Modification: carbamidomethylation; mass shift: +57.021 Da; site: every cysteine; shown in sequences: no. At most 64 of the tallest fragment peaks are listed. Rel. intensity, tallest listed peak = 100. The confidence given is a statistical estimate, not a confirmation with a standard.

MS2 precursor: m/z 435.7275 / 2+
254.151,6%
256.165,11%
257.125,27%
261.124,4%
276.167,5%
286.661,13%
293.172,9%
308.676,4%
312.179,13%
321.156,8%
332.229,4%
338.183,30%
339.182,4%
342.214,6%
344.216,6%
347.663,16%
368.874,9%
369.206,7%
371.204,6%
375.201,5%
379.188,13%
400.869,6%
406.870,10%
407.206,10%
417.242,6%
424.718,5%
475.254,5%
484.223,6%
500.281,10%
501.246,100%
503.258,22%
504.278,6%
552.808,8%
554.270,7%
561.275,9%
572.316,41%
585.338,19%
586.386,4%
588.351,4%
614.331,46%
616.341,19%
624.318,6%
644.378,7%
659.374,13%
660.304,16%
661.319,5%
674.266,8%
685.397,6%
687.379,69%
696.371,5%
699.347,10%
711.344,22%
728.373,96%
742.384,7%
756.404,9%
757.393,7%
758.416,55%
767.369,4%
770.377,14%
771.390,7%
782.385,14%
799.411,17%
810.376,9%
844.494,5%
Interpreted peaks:
b3 257.125
y2-NH3 321.156
y2 338.183
y3-NH3 484.223
y3 501.246
y4 614.331
y5-NH3 711.344
y5 728.373
y6-NH3 782.385
y6 799.411
Call: AANIYYR (near certain, 99%)
Modified residues: none
Molecular formula: C40H59N11O11
Error: +1.0 ppm
Explained intensity: 38%
Cleavages seen: 5 of 6
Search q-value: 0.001
Protein match: Tetratricopeptide repeat protein (MXAN_4870, Q1D2U5)
Residues: 627-633
Species: Myxococcus xanthus
Neutral mass: 869.440 Da

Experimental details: Origin (species): Myxococcus xanthus DK 1622. Sample conditions: strain: DK1622 background; material: cells. Digestion: trypsin. Mass spectrometer Orbitrap Exploris 480, fragmentation HCD.